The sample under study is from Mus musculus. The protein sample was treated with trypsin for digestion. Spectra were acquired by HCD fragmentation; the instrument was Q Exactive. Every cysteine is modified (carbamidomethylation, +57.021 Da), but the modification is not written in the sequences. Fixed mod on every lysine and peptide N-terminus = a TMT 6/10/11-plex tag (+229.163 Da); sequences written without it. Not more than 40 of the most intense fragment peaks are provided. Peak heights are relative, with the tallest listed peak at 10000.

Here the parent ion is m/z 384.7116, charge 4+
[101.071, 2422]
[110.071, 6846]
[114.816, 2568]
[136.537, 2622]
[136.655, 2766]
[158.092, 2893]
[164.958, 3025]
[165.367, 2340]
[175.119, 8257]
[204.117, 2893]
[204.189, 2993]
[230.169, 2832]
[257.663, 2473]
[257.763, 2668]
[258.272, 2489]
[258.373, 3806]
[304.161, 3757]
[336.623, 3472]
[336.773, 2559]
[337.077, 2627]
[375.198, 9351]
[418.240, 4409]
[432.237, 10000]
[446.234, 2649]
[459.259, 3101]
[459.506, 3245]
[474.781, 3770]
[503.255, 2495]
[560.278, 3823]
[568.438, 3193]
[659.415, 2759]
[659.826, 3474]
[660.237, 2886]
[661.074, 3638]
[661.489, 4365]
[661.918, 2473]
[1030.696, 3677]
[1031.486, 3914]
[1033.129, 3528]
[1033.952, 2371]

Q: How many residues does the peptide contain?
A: Length: 13 residues.

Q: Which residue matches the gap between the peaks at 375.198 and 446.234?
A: Delta = 71.036; match: alanine (A) (residue mass 71.037).

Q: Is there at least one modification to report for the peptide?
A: None.

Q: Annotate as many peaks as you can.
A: 175.119 -> y1 +R, 304.161 -> y2 +E, 375.198 -> y3 +A, 446.234 -> y4 +A, 503.255 -> y5 +G, 560.278 -> y6 +G, 432.237 -> b6++, 158.092 -> y1-NH3, 110.071 -> H immonium, 230.169 -> intact tag

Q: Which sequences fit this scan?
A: GRHEPGLGGAAER (99%)

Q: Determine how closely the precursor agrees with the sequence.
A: theoretical_mz=384.7115; error=+0.4 ppm.